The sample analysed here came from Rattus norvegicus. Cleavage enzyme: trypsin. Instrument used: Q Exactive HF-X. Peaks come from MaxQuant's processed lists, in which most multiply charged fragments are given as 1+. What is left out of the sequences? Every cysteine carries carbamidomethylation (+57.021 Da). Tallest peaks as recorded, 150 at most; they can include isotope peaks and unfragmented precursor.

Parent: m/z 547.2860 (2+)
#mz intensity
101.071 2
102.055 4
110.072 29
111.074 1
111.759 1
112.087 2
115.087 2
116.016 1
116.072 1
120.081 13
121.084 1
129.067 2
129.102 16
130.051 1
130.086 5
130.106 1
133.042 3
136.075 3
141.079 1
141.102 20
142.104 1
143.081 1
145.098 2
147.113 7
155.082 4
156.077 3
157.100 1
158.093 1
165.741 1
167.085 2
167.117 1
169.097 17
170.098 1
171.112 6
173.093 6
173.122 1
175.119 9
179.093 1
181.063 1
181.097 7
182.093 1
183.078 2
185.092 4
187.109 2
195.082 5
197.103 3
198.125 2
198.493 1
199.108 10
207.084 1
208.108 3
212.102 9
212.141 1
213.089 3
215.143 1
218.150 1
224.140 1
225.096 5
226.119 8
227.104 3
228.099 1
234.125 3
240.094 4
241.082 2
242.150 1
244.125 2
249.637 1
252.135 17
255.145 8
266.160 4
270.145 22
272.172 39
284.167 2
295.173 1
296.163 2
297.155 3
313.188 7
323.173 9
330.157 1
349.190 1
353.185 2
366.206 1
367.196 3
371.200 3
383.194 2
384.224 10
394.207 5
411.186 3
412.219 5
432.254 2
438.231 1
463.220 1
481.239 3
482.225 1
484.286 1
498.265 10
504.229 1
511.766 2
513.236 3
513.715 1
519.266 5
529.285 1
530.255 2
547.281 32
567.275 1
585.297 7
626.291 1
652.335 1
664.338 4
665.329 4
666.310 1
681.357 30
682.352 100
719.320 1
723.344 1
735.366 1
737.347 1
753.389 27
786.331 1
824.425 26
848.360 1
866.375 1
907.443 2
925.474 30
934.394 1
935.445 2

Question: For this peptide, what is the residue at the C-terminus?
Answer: Arginine, symbol R.

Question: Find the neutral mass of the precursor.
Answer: 1092.557 Da, calculated as (m/z − 1.00728) × 2.

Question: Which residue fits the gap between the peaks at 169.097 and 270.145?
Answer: gap=101.048; residue=threonine (T); residue mass=101.048

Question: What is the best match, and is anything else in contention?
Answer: APTAAPSPEPR
Posterior probability: 0.99

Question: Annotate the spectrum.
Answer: 102.055 [imm(E)]; 112.087 [imm(R-NH3)]; 115.087 [int(AA-CO)]; 141.102 [a2]; 142.104 [a2 iso1]; 143.081 [int(AA)]; 145.098 [int(TA-CO)]; 155.082 [int(TA-H2O)]; 158.093 [y1-NH3]; 169.097 [b2]; 170.098 [b2 iso1]; 171.112 [int(PT-CO)]; 173.093 [int(TA)]; 175.119 [y1]; 181.097 [int(PT-H2O)]; 185.092 [int(PS)]; 199.108 [int(PT)]; 227.104 [int(PE)]; 242.150 [a3]; 252.135 [b3-H2O]; 255.145 [y2-NH3]; 270.145 [b3]; 272.172 [y2]; 323.173 [b4-H2O]; 353.185 [int(APSP)]; 384.224 [a5]; 394.207 [b5-H2O]; 411.186 [int(PSPE)]; 412.219 [b5]; 438.231 [int(PTAAP)]; 481.239 [y4-NH3]; 498.265 [y4]; 511.766 [y10²⁺]; 585.297 [y5]; 664.338 [y6-H2O]; 665.329 [y6-NH3]; 682.352 [y6]; 753.389 [y7]; 824.425 [y8]; 925.474 [y9]

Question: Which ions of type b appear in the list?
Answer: b2, b3 and b5.